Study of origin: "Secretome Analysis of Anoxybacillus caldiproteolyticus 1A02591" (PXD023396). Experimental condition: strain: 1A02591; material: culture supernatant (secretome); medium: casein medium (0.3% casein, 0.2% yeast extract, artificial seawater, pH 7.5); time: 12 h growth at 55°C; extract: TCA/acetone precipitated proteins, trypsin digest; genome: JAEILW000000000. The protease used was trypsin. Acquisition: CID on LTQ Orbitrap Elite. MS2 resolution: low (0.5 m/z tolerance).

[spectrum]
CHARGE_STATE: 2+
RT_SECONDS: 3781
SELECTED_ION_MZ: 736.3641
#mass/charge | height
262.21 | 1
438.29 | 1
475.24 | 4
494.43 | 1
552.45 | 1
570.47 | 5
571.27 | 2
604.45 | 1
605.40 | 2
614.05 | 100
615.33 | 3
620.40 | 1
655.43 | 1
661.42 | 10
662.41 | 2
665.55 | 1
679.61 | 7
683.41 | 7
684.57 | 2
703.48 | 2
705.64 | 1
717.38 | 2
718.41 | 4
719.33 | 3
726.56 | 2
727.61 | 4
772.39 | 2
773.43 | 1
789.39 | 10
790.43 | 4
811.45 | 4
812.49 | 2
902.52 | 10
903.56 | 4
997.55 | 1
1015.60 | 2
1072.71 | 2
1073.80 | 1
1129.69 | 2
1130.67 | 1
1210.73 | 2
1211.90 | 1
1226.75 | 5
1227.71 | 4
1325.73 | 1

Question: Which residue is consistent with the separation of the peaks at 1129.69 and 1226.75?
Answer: The gap equals 97.06 and corresponds to proline (P), which has a residue mass of 97.05.

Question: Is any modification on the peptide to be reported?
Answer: No modification to report.

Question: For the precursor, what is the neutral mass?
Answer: In daltons, 1470.714, from (m/z − 1.00728) × 2.

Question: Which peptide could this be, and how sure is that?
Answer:
1. GGMPGGLIQGENVDK: near certain

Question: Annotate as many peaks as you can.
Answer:
262.21,y2
475.24,y4
661.42,y6
789.39,y7
902.52,y8
1072.71,y10
1129.69,y11
1226.75,y12
614.05,y12 2+
679.61,y13 2+
570.47,b7
683.41,b8
811.45,b9
1325.73,b14
727.61,precursor-H2O 2+
662.41,y6 isotope
684.57,b8 isotope
790.43,y7 isotope
812.49,b9 isotope
903.56,y8 isotope
1073.80,y10 isotope
1130.67,y11 isotope
1227.71,y12 isotope

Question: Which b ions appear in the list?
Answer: b7, b8, b9 and b14.